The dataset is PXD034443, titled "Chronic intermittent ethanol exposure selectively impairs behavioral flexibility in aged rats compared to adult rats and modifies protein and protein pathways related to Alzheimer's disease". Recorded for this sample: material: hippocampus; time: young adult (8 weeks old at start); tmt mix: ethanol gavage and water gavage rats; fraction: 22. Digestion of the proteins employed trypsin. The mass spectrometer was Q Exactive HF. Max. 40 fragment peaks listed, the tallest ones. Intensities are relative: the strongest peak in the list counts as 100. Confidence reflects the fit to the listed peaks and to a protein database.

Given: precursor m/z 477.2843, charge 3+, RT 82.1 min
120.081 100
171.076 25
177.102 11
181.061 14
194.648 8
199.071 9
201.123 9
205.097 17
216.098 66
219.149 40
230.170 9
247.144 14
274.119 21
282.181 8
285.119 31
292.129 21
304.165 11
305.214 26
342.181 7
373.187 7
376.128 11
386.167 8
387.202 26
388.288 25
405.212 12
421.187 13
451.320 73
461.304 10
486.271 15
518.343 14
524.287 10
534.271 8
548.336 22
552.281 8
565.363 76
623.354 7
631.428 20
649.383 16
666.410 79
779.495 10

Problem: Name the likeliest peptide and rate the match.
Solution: VFGFSLITNK[TMTpro]
Probability correct: 99%
Also possible: none

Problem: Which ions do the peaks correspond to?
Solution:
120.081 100 imm F
171.076 25 n/a
177.102 11 internal FG-28
181.061 14 n/a
194.648 8 n/a
199.071 9 n/a
201.123 9 internal SL
205.097 17 internal FG
216.098 66 internal TN
219.149 40 a2
230.170 9 n/a
247.144 14 b2
274.119 21 internal GFS-18
282.181 8 n/a
285.119 31 n/a
292.129 21 internal GFS
304.165 11 b3
305.214 26 whole tag
342.181 7 n/a
373.187 7 n/a
376.128 11 n/a
386.167 8 n/a
387.202 26 n/a
388.288 25 n/a
405.212 12 internal GFSL
421.187 13 n/a
451.320 73 y1
461.304 10 n/a
486.271 15 n/a
518.343 14 n/a
524.287 10 n/a
534.271 8 n/a
548.336 22 y2-17
552.281 8 n/a
565.363 76 y2
623.354 7 n/a
631.428 20 n/a
649.383 16 y3-17
666.410 79 y3
779.495 10 y4